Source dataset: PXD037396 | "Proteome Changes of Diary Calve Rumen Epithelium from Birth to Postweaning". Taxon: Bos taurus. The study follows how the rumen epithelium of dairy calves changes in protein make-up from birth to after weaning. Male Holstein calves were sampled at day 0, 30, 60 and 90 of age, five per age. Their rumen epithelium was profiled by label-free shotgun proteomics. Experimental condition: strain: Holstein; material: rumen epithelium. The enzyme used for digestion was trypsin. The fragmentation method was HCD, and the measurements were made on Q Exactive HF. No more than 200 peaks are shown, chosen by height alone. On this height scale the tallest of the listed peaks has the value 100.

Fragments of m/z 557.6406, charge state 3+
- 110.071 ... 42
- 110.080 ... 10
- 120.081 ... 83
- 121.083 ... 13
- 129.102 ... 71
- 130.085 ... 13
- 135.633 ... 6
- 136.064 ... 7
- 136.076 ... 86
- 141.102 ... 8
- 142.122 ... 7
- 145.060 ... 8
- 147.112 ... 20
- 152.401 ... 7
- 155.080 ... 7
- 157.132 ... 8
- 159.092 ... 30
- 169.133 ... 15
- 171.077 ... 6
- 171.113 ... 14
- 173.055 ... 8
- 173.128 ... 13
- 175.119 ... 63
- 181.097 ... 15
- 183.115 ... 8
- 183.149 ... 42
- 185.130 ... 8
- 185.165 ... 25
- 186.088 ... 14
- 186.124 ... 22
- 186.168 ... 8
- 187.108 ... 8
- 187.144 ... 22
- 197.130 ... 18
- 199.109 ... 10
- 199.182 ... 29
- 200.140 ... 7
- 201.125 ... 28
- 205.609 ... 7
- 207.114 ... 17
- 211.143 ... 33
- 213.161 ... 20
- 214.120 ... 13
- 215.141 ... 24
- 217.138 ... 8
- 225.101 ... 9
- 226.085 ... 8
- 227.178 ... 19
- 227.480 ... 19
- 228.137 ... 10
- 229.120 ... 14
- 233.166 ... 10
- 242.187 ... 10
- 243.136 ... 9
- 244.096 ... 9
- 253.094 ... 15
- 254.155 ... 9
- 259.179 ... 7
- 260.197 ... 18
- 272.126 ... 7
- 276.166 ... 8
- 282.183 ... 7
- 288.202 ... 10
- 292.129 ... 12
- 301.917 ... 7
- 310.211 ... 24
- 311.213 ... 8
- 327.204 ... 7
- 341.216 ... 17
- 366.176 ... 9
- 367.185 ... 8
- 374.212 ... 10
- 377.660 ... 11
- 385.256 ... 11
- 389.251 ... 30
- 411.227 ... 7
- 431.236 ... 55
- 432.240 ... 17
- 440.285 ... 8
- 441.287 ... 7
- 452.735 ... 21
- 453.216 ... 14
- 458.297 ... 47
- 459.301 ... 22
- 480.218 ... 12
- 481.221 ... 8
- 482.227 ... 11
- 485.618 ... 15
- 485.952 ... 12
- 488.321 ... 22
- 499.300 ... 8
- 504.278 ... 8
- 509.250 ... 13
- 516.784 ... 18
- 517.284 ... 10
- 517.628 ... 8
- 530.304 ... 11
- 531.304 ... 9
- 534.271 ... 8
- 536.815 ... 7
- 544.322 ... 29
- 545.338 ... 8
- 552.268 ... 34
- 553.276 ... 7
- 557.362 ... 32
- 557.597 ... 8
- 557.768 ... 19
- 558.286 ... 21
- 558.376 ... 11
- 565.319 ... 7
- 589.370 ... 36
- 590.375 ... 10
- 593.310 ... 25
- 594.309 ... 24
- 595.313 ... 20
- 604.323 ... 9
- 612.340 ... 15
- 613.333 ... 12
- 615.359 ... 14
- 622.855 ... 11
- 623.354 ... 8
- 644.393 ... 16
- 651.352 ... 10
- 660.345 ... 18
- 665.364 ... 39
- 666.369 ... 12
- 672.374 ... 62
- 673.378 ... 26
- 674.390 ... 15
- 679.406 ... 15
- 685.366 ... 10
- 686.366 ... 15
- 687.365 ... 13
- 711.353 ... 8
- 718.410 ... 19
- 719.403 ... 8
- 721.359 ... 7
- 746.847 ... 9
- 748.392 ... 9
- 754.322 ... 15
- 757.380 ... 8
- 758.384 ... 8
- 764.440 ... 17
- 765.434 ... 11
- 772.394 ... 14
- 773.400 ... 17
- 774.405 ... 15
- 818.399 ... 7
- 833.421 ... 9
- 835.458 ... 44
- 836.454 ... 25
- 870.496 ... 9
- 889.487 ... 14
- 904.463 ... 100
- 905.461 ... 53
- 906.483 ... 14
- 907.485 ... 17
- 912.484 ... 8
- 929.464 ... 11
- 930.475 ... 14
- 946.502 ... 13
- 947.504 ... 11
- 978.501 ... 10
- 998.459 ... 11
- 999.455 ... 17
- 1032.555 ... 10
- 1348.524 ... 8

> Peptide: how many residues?
It contains 16 residues.

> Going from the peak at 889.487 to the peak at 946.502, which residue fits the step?
A residue mass of 57.021, that of glycine (G), matches the observed gap of 57.015.

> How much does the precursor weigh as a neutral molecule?
The m/z less the proton mass (1.00728), all multiplied by 3, is 1669.900 Da.

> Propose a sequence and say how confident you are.
ILNVGDIGGNETVTLR, 99%

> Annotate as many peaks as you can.
175.119 y1, 186.124 y3-18^2, 199.182 a2, 227.178 b2, 288.202 y2, 341.216 b3, 389.251 y3, 440.285 b4, 488.321 y4, 530.304 y10^2, 589.370 y5, 590.375 y5 13C, 612.340 b6, 718.410 y6, 764.440 b8-18, 889.487 y8, 929.464 y9-17, 946.502 y9, 947.504 y9 13C

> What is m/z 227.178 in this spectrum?
Assignment for m/z 227.178: b2, i.e. the first 2 residues (IL), charge 1+.